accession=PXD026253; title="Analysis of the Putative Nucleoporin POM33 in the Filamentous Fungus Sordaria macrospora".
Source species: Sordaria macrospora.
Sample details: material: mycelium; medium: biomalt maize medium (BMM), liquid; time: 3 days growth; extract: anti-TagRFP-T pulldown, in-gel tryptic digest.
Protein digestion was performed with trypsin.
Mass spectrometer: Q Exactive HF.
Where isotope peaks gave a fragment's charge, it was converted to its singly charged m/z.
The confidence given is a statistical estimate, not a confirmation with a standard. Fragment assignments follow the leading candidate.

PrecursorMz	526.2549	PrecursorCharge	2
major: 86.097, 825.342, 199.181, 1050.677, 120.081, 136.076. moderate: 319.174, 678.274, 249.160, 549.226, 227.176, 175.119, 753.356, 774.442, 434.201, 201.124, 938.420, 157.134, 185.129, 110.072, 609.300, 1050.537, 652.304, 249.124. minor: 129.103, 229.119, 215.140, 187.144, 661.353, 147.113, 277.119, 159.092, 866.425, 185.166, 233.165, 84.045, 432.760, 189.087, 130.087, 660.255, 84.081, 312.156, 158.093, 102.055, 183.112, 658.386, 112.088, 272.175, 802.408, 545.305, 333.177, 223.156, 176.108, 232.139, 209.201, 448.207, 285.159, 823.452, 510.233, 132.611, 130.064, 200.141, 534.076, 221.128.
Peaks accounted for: 175.119 = y1, 319.174 = y3, 434.201 = y4, 549.226 = y5, 678.274 = y6, 825.342 = y7, 938.420 = y8, 227.176 = b2, 158.093 = y1-NH3, 660.255 = y6-H2O, 199.181 = a2, 249.124 = int FE-CO, 277.119 = int FE, 84.045 = immonium E-H2O, 86.097 = immonium L/I, 102.055 = immonium E, 112.088 = immonium R-NH3, 120.081 = immonium F
Proposed sequence: LLFEDDGSR
Conf.: 99%
Share of listed intensity explained: 59%
Cleavages seen: 7 of 8
Protein match: Serum paraoxonase/arylesterase family protein (SMACR_03931, A0A8S8ZZU8)
Protein positions: 390-398
Organism: Sordaria macrospora